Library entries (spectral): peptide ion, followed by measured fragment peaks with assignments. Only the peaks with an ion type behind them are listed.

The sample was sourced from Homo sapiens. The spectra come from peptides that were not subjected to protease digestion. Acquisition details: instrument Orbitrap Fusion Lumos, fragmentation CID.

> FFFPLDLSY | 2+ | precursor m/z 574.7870
182.081=15 [y(1)];267.149=5 [a(2)];269.113=28 [y(2)]
295.144=14 [b(2)];382.197=28 [y(3)];442.212=50 [b(3)]
497.223=20 [y(4)];652.350=24 [b(5)];707.361=100 [y(6)]
767.377=54 [b(6)];880.461=57 [b(7)];949.483=6 [b(8)-H2O]
967.495=55 [b(8)]
Posterior probability: 99%

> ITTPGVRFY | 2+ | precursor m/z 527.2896
182.081=3 [y(1)];187.144=3 [a(2)];197.128=3 [b(2)-H2O]
215.139=5 [b(2)];298.176=19 [b(3)-H2O];369.700=6 [y(6)++]
411.219=100 [y(7)-H2O++];420.224=19 [y(7)++];485.251=4 [y(3)]
641.342=3 [y(5)];738.394=44 [y(6)];839.442=22 [y(7)]
Posterior probability: 99%